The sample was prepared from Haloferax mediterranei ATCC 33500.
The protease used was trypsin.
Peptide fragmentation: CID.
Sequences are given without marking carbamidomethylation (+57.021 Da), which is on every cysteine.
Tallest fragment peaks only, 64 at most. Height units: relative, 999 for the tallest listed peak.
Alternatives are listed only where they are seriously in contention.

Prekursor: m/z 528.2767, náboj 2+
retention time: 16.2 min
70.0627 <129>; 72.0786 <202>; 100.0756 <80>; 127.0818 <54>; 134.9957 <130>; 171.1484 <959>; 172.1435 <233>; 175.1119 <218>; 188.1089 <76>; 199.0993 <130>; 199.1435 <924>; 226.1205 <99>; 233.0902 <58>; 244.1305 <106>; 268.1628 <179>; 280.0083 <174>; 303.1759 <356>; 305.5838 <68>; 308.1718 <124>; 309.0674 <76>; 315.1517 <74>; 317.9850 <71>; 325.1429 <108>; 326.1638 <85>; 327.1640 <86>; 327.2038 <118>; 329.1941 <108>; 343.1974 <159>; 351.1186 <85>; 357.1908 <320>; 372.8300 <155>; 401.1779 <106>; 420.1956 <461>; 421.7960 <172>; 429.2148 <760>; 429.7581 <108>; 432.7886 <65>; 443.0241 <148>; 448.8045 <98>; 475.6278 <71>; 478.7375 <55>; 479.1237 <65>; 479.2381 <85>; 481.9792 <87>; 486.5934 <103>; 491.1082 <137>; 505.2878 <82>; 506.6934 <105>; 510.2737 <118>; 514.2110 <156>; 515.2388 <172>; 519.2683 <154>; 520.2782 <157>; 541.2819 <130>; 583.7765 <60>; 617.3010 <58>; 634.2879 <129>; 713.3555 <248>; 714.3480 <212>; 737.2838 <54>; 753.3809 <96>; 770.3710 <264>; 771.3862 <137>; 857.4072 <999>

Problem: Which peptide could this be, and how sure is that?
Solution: VVSGPTPDQR - 0.99

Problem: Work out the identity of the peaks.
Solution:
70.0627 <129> imm(P); 72.0786 <202> imm(V); 100.0756 <80> ?; 127.0818 <54> ?; 134.9957 <130> ?; 171.1484 <959> a2; 172.1435 <233> ?; 175.1119 <218> ?; 188.1089 <76> ?; 199.0993 <130> ?; 199.1435 <924> b2; 226.1205 <99> ?; 233.0902 <58> ?; 244.1305 <106> VSG internal; 268.1628 <179> b3-H2O; 280.0083 <174> ?; 303.1759 <356> y2; 305.5838 <68> ?; 308.1718 <124> ?; 309.0674 <76> ?; 315.1517 <74> ?; 317.9850 <71> ?; 325.1429 <108> ?; 326.1638 <85> ?; 327.1640 <86> ?; 327.2038 <118> ?; 329.1941 <108> ?; 343.1974 <159> b4; 351.1186 <85> ?; 357.1908 <320> ?; 372.8300 <155> ?; 401.1779 <106> y3-NH3; 420.1956 <461> y8-H2O++; 421.7960 <172> ?; 429.2148 <760> y8++; 429.7581 <108> ?; 432.7886 <65> ?; 443.0241 <148> ?; 448.8045 <98> ?; 475.6278 <71> ?; 478.7375 <55> y9++; 479.1237 <65> ?; 479.2381 <85> ?; 481.9792 <87> ?; 486.5934 <103> ?; 491.1082 <137> ?; 505.2878 <82> ?; 506.6934 <105> ?; 510.2737 <118> ?; 514.2110 <156> ?; 515.2388 <172> ?; 519.2683 <154> precursor-H2O++; 520.2782 <157> ?; 541.2819 <130> ?; 583.7765 <60> ?; 617.3010 <58> ?; 634.2879 <129> ?; 713.3555 <248> y6; 714.3480 <212> ?; 737.2838 <54> ?; 753.3809 <96> b8; 770.3710 <264> y7; 771.3862 <137> ?; 857.4072 <999> y8

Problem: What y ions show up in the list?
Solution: y2, y6, y7, y8 and y9.

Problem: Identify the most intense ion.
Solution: Assignment for m/z 857.4072: y8, i.e. the last 8 residues (SGPTPDQR), charge 1+.